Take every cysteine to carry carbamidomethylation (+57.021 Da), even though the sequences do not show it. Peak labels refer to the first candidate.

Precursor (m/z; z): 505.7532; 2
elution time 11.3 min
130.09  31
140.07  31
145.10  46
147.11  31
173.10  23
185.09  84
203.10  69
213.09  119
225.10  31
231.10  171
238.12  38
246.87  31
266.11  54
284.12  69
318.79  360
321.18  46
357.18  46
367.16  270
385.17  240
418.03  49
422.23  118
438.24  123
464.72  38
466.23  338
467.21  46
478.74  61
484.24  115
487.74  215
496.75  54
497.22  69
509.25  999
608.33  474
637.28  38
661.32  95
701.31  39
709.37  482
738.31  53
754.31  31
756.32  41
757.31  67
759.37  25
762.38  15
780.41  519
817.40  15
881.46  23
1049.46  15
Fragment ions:
y1 +K: 147.11
y3 +SS: 321.18
y4 +T: 422.23
y5 +S: 509.25
y6 +V: 608.33
y7 +T: 709.37
y8 +A: 780.41
y9 +T: 881.46
b2 +ET: 231.10
y1-NH3: 130.09
b2-H2O: 213.09
b3-H2O: 284.12
b4-H2O: 385.17
b5-H2O: 484.24
a2: 203.10
parent-H2O++: 496.75
Candidates:
* ETATVSTSSK, very high
PTMs: none; Mass error: -0.9 ppm; Intensity explained: 60%; Order taken from the database: none

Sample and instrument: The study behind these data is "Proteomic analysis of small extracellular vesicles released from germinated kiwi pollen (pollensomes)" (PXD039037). The origin of the sample is Actinidia chinensis. Experimental condition: material: extracellular vesicles from pollen; treatment: germinated pollen; medium: germination medium (10% sucrose, boric acid, calcium nitrate). The digesting enzyme was trypsin. Instrument | TripleTOF 6600.